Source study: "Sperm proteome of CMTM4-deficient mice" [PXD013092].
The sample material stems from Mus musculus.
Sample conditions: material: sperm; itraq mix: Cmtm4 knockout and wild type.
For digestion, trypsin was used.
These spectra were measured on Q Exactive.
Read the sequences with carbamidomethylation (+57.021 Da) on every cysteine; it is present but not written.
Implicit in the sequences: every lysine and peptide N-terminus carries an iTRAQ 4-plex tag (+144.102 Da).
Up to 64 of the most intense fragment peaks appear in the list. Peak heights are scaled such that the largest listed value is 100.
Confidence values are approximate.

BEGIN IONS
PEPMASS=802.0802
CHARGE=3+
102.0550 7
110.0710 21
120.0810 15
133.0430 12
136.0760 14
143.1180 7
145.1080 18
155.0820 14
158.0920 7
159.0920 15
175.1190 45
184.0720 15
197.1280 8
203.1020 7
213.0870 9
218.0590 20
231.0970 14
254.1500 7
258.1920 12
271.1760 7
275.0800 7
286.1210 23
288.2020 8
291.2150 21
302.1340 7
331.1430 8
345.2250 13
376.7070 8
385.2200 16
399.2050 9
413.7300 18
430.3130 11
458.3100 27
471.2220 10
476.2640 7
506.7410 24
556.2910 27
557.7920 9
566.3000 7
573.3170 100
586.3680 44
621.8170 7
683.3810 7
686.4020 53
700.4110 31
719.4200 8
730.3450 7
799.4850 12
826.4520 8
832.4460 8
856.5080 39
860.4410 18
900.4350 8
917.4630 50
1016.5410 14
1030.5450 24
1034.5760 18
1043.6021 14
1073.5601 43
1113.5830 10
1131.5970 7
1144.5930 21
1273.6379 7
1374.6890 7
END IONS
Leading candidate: LSLQNCGLTEAGCGILPGMLR
Estimated probability: 99%
Theoretical neutral mass: 2403.2194 Da
Bond coverage: 19 of 20
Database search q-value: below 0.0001
From protein: Ribonuclease inhibitor (Rnh1, Q91VI7)
Position in protein: 85-105
Neutral mass: 2403.219 Da
Stretches of unproven order: G18-M19
Interpreted peaks: 175.12 [y1], 288.20 [y2], 476.26 [y4], 573.32 [y5], 686.40 [y6], 799.49 [y7], 856.51 [y8], 1016.54 [y9], 1073.56 [y10], 1144.59 [y11], 1273.64 [y12], 1374.69 [y13], 258.19 [b1], 345.23 [b2], 458.31 [b3], 586.37 [b4], 700.41 [b5], 860.44 [b6], 917.46 [b7], 1030.55 [b8], 1131.60 [b9], 158.09 [y1-NH3], 271.18 [y2-NH3], 556.29 [y5-NH3], 683.38 [b5-NH3], 900.44 [b7-NH3], 1113.58 [b9-H2O], 430.31 [a3], 832.45 [a6], 155.08 [internal PG], 203.10 [internal TE-CO], 213.09 [internal TE-H2O], 218.06 [internal CG], 231.10 [internal TE], 275.08 [internal NC], 286.12 [internal PGM], 302.13 [internal TEA], 331.14 [internal CGL], 399.21 [internal LPGM], 102.06 [immonium E], 133.04 [immonium C(cam)], 145.11 [whole tag]